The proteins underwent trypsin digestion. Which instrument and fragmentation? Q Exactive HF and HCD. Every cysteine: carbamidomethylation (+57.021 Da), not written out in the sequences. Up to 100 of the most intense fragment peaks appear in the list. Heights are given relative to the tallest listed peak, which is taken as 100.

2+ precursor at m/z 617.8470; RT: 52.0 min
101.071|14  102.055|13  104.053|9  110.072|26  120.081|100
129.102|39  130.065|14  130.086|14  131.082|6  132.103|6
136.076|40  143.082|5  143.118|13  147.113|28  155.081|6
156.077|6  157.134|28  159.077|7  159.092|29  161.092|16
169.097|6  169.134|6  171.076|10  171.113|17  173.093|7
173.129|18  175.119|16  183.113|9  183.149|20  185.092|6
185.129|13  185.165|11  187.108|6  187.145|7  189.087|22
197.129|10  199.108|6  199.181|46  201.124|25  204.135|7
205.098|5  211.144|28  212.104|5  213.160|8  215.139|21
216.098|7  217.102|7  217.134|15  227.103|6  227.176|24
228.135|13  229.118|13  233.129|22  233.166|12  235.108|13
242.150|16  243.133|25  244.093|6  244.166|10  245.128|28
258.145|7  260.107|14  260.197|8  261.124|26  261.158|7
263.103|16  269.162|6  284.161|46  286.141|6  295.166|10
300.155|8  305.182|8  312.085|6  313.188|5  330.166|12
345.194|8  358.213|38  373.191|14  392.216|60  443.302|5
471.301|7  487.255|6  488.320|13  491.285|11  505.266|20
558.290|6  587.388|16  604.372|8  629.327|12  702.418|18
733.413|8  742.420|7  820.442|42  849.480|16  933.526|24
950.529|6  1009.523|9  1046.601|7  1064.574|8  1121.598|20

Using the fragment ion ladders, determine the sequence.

The precursor ion at m/z 617.8470 carries charge 2+, so its neutral mass is 1233.679 Da.

y series read C-terminus first; origin at water plus a proton (19.018):
y1 147.113: +128.095 = K
y2 204.135: +57.022 = G
y3 305.182: +101.047 = T
y4 392.216: +87.034 = S
y5 491.285: +99.069 = V
y6 604.372: +113.087 = L/I
y7 733.413: +129.041 = E
y8 820.442: +87.029 = S
y9 933.526: +113.084 = L/I
The whole peptide (MH+) lies 301.16 above the last y ion, matching a stretch of undetermined residues

What the steps support is {301.16}LSELVSTGK; they leave the rest open. Each L may be isoleucine.

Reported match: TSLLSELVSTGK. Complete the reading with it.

The gap of 301.16 is TSL, calculated 301.164.
Its calculated mass is 1233.682 Da, and the precursor gives 1233.679.

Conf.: near certain, 99%
Peak identities:
  147.11 y1
  204.14 y2
  305.18 y3
  392.22 y4
  491.29 y5
  604.37 y6
  733.41 y7
  820.44 y8
  933.53 y9
  189.09 b2
  129.10 y1-H2O
  130.09 y1-NH3
  187.11 y2-NH3
  171.08 b2-H2O
  284.16 b3-H2O
  161.09 a2
  330.17 int LSE
  102.06 imm E